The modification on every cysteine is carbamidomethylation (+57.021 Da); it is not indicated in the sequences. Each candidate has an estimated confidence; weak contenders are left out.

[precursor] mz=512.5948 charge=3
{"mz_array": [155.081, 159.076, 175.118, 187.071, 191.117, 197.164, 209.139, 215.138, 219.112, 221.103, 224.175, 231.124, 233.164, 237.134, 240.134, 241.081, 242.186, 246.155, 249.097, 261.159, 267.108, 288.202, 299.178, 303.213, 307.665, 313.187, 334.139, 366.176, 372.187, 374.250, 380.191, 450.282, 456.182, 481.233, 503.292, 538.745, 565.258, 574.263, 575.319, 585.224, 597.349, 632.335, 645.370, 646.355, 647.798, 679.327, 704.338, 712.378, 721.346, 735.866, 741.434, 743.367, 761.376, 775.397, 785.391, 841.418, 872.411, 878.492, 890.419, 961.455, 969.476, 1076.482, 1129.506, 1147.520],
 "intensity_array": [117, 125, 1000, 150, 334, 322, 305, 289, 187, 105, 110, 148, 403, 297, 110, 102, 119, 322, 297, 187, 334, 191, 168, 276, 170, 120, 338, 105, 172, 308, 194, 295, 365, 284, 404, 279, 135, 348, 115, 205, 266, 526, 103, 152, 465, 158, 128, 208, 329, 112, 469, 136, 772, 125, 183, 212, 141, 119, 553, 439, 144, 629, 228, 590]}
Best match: KLFADAEEEEKAR, 0.99
PTMs: none
Theoretical neutral mass: 1534.7627 Da
Backbone bonds with an ion: 12 of 12
Measured neutral mass: 1534.763 Da
Order not fixed by the main ion series: none
Assigned peaks:
mz,ion
159.076,internal AD-CO
175.118,y1
187.071,internal AD
191.117,internal FA-CO
219.112,internal FA
224.175,b2-H2O
233.164,internal LF-CO
242.186,b2
246.155,y2
261.159,internal LF
307.665,y5-H2O^2
334.139,internal FAD
372.187,y6-H2O^2
374.250,y3
481.233,y8^2
503.292,y4
538.745,y9^2
565.258,y10-H2O^2
574.263,y10^2
575.319,b5
632.335,y5
646.355,b6
647.798,y11^2
704.338,y12^2
743.367,y6-H2O
761.376,y6
775.397,b7
872.411,y7-H2O
890.419,y7
961.455,y8
1076.482,y9
1129.506,y10-H2O
1147.520,y10

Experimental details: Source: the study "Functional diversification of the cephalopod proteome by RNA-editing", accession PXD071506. Species listed for the study: Homo sapiens and Doryteuthis pealeii. The study examines how extensive ADAR-mediated RNA editing (protein recoding) in the squid Doryteuthis pealeii reshapes the proteome, covering protein abundance, stability, subcellular localization, post-translational modifications and enzyme activity. It uses multi-protease abundance proteomics, phosphoproteomics and solvent-shift assays, with follow-up functional work on edited variants of the E3 ligase MARCHF5. enzyme=trypsin. Mass spectrometer: Orbitrap Exploris 480. Fragmentation method: HCD.